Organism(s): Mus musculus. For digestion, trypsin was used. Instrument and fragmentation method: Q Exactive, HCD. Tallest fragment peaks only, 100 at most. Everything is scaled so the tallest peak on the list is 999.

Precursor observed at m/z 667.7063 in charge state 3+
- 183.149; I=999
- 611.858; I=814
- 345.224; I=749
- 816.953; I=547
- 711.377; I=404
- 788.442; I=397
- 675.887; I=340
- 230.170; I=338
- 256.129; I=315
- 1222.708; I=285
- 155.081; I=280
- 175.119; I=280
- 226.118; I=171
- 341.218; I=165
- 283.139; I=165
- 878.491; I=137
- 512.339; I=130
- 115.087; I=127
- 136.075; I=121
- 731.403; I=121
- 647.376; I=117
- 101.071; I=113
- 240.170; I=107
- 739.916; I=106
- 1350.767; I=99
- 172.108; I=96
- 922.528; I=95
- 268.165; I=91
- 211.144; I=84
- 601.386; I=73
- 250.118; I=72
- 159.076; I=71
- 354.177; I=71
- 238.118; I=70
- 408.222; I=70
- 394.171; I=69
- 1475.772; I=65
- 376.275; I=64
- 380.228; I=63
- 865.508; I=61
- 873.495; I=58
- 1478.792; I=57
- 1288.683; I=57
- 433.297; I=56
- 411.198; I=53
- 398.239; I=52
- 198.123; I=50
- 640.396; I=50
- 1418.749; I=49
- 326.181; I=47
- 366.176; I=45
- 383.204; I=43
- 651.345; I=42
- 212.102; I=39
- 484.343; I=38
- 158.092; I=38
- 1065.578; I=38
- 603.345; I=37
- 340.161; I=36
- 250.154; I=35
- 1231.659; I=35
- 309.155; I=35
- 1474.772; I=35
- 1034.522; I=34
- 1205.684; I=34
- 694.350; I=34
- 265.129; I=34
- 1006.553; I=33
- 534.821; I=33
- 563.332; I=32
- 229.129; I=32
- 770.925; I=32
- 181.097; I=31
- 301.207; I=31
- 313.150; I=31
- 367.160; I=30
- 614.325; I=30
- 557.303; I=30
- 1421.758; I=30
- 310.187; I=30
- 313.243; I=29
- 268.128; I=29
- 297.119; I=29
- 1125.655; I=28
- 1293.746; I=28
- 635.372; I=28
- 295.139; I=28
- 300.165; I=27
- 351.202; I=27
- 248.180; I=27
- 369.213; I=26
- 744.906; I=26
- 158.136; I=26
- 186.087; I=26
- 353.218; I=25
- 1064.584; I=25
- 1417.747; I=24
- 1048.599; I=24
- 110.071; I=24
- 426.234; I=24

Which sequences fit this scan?
TGPIGPQGAPGK(+229.16)PGPDGLR (prob. 99%)

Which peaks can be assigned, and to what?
[(101.071, "immonium Q"), (155.081, "internal GP"), (158.092, "y1-NH3"), (159.076, "b2"), (175.119, "y1"), (183.149, "internal PI-CO"), (186.087, "internal QG"), (198.123, "internal PQ-CO"), (211.144, "internal PI"), (226.118, "internal PQ"), (230.170, "whole tag"), (238.118, "b3-H2O"), (256.129, "b3"), (268.165, "internal GPI"), (283.139, "internal GPQ"), (340.161, "internal GPQG"), (341.218, "a4"), (345.224, "y3"), (351.202, "b4-H2O"), (354.177, "internal PQGA"), (367.160, "internal PGPD"), (369.213, "b4"), (398.239, "a5"), (408.222, "b5-H2O"), (426.234, "b5"), (512.339, "internal PGK(+229.16)"), (534.821, "y8^2+"), (557.303, "y5"), (563.332, "y9^2+"), (603.345, "y10-NH3^2+"), (611.858, "y10^2+"), (614.325, "y6"), (647.376, "y11^2+"), (651.345, "b7"), (675.887, "y12^2+"), (694.350, "y7-NH3"), (711.377, "y7"), (731.403, "y13-NH3^2+"), (739.916, "y13^2+"), (788.442, "y14^2+"), (816.953, "y15^2+"), (873.495, "y16^2+"), (1125.655, "y9"), (1205.684, "y10-NH3"), (1222.708, "y10"), (1293.746, "y11"), (1350.767, "y12")]

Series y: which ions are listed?
y1, y3, y5, y6, y7, y8, y9, y10, y11, y12, y13, y14, y15 and y16.

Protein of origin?
Collagen alpha-1(V) chain (Col5a1, O88207), residues 1422 to 1440.

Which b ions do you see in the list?
b2, b3, b4, b5 and b7.